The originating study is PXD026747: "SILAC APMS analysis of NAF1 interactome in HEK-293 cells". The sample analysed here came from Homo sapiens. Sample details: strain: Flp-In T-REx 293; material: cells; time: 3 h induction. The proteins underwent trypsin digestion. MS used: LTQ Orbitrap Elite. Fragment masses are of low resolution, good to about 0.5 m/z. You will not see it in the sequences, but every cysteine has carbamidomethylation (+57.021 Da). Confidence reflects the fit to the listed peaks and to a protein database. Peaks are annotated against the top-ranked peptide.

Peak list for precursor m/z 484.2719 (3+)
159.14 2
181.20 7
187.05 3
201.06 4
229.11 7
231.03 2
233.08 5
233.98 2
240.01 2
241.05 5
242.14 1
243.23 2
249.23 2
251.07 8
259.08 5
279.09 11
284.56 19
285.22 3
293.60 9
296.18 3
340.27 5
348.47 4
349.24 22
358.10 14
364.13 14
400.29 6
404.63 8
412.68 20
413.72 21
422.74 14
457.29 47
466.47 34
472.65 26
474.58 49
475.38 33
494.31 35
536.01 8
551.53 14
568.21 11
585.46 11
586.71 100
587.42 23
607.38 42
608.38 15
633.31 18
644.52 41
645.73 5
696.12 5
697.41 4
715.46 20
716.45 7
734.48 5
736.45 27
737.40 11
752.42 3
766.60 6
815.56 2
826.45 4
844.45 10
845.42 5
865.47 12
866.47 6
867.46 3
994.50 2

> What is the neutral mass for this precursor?
From (m/z − 1.00728) × 3 we get 1449.794 Da.

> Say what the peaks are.
| m/z | ion |
|---|---|
| 181.20 | y1 |
| 400.29 | y3 |
| 457.29 | y4 |
| 715.46 | y6 |
| 844.45 | y7 |
| 422.74 | y7++ |
| 536.01 | y9++ |
| 644.52 | y11++ |
| 494.31 | b4 |
| 607.38 | b5 |
| 736.45 | b6 |
| 865.47 | b7 |
| 994.50 | b8 |
| 697.41 | y6-H2O |
| 349.24 | y6-H2O++ |
| 826.45 | y7-H2O |
| 413.72 | y7-H2O++ |
| 364.13 | b3-NH3 |
| 608.38 | b5 M+1 |
| 716.45 | y6 M+1 |
| 737.40 | b6 M+1 |
| 845.42 | y7 M+1 |
| 866.47 | b7 M+1 |

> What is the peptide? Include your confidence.
#1 R[Label:13C(6)]MSLIEEEGSK[Label:2H(4)]R[Label:13C(6)] (prob. 99%)

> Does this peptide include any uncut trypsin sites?
No missed cleavages.